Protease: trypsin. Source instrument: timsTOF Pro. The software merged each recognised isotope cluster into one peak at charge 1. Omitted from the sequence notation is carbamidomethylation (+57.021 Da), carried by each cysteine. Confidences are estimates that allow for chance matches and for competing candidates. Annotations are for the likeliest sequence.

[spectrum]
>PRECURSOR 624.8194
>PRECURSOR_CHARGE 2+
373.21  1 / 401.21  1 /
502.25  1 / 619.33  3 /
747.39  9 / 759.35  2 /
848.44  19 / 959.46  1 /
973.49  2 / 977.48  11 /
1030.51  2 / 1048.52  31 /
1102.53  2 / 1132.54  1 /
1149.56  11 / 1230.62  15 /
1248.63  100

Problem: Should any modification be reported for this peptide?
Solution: Yes, the following: hydroxyisobutyrylation on K8.

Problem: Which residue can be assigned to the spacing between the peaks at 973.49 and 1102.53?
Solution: Peak-to-peak difference 129.04; matches glutamate (E), residue mass 129.04.

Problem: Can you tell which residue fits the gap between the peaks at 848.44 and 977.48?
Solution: The spacing comes out at 129.04. That corresponds to glutamate (E), residue mass 129.04.

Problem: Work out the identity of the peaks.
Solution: a4 = 373.21, b4 = 401.21, b5 = 502.25, y4 = 619.33, y5 = 747.39, b7 = 759.35, y6 = 848.44, y7-H2O = 959.46, b8 = 973.49, y7 = 977.48, y8-H2O = 1030.51, y8 = 1048.52, b9 = 1102.53, y9-NH3 = 1132.54, y9 = 1149.56, p = 1248.63

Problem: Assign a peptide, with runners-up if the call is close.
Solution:
1. VTAETQEK(hib)EK (90%)